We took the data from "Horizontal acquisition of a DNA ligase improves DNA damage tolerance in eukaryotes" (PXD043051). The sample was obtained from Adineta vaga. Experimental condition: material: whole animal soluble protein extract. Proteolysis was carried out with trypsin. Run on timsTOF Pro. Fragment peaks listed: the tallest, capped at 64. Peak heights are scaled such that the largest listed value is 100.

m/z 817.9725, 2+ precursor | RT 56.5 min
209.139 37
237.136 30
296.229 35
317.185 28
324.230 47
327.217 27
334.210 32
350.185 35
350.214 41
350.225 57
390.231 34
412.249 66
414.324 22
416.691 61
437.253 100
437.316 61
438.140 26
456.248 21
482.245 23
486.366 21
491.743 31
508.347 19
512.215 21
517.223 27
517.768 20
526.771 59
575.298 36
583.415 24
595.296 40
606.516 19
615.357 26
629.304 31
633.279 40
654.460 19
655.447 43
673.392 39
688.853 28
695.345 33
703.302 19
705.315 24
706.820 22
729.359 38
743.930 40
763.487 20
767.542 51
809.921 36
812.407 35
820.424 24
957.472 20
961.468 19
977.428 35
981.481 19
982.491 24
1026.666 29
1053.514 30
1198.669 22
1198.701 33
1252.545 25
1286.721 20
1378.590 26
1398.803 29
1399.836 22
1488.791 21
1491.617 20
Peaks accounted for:
m/z 209.139: a2
m/z 237.136: b2
m/z 324.230: internal-PIL
m/z 350.214: b3
m/z 437.253: b4
m/z 437.316: internal-PILI
m/z 482.245: b9-H2O²⁺
m/z 486.366: y4
m/z 517.768: b10-H2O²⁺
m/z 526.771: b10²⁺
m/z 575.298: b11²⁺
m/z 583.415: y5
m/z 654.460: y6
m/z 767.542: y7
m/z 981.481: b9
m/z 1198.701: y11
m/z 1398.803: y13
Rank 1: HVISPC[Carbamidomethyl]SSIAPILIK 99%
PTMs: carbamidomethylation on C6; Intensity explained: 32%; Cleavages seen: 7 of 14; Precursor neutral mass: 1633.930 Da